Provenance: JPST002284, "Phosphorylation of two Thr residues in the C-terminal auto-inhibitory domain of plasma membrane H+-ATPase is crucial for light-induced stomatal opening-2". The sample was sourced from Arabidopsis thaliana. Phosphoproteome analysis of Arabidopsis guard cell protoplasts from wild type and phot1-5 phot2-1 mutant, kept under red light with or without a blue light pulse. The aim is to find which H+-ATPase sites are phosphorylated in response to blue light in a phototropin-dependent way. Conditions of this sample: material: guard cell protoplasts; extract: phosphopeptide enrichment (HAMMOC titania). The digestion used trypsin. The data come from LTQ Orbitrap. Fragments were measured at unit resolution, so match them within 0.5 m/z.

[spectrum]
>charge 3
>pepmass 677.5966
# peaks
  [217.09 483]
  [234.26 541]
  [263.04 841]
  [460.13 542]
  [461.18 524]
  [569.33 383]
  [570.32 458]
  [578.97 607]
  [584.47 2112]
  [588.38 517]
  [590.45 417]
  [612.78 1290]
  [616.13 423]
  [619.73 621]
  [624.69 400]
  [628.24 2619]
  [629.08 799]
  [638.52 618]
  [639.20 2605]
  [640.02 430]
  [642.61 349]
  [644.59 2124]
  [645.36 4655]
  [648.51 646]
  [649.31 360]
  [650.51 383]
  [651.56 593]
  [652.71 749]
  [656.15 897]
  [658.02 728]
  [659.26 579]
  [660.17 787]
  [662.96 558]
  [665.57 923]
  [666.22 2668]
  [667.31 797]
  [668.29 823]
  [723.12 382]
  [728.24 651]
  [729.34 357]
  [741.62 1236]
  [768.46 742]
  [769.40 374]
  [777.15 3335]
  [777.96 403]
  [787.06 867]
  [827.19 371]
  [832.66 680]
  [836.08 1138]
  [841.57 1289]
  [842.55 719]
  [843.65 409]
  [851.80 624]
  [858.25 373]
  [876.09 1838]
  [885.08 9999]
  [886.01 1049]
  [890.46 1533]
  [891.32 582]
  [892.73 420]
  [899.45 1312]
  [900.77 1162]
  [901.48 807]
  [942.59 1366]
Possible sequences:
1. FDSEANGWHS(+79.97)DNELDSK [65%]
2. FDSEANGWHSDNELDS(+79.97)K [20%]
3. FDS(+79.97)EANGWHSDNELDSK [5%]
Localization is not certain.
Observed mass: 2029.768 Da
Fragment annotation, assuming the first: 885.08 y15 2+ | 645.36 p-H3PO4 3+ | 777.15 y13 2+ | 942.59 y16 2+ | 899.45 b15 2+ | 841.57 y14 2+ | 741.62 y12 2+ | 836.08 y15-H3PO4 2+ | 656.15 y10 2+ | 263.04 b2 | 234.26 y2